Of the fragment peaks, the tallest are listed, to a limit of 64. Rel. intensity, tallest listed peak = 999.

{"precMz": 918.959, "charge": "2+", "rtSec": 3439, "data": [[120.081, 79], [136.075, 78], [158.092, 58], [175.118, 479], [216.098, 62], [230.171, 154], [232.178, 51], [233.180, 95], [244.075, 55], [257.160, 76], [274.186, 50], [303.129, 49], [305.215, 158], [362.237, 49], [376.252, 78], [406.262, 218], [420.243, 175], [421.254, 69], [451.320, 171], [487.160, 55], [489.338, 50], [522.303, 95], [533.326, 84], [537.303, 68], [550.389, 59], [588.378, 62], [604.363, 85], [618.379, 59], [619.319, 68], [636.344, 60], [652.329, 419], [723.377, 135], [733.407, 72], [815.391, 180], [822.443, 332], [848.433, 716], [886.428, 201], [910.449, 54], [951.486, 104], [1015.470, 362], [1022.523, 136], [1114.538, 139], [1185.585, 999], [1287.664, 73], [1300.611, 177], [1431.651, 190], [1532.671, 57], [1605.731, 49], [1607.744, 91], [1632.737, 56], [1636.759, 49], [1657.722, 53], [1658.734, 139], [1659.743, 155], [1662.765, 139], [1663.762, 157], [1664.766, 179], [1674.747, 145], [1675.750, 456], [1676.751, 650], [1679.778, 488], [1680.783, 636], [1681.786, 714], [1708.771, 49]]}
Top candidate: [TMTpro]-TMDYAEVSNTFVR
Probability correct: 99%
Could also be: none
Formula: C74[13C]7H126N18[15N]2O26S
Intensity explained: 44%
Organism: Homo sapiens
Residues the ladder does not order: none
Labelled peaks: imm F = 120.081 | imm Y = 136.075 | y1-NH3 = 158.092 | y1 = 175.118 | internal-NT = 216.098 | y2-NH3 = 257.160 | y2 = 274.186 | internal-SNT = 303.129 | intact tag = 305.215 | b1 = 406.262 | y3 = 421.254 | y4 = 522.303 | b2 = 537.303 | y5-NH3 = 619.319 | y5 = 636.344 | b3 = 652.329 | y6 = 723.377 | b4 = 815.391 | y7 = 822.443 | b5 = 886.428 | precursor-NH3 2+ = 910.449 | y8 = 951.486 | b6 = 1015.470 | y9 = 1022.523 | b7 = 1114.538 | y10 = 1185.585 | y11 = 1300.611 | y12 = 1431.651

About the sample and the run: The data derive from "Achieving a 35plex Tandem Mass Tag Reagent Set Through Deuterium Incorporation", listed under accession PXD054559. This one is from Homo sapiens. The sample: material: cells. enzyme=trypsin. These are HCD spectra.